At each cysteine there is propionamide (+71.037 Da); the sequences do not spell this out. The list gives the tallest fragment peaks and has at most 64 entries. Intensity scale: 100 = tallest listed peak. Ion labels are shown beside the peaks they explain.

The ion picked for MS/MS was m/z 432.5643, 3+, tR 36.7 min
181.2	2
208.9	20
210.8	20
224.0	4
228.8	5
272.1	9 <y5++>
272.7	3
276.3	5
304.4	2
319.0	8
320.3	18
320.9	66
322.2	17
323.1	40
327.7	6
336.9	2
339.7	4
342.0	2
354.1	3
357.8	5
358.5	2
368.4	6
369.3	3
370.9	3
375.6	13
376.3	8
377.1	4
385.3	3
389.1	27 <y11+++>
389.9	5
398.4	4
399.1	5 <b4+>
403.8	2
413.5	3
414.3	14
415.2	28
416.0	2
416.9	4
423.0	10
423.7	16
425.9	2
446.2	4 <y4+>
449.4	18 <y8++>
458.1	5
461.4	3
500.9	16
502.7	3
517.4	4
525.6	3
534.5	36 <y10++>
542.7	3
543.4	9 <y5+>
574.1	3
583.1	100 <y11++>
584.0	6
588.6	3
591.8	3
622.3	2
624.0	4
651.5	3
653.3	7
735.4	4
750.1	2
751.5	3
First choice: MPGLPKEPAAER (99%)
Mods: none
Error: +0.6 ppm
From protein: Formate--tetrahydrofolate ligase (fhs, A0A4P9C900)
Location: 535-546

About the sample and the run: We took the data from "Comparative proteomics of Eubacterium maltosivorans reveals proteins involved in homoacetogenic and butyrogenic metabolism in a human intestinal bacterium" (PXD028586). Species: Eubacterium maltosivorans. Conditions of this sample: material: cells; time: late exponential phase. Enzymatic digestion was performed using trypsin. Spectra were acquired by CID fragmentation; the instrument was LTQ Orbitrap. Fragment tolerance: 0.5 m/z.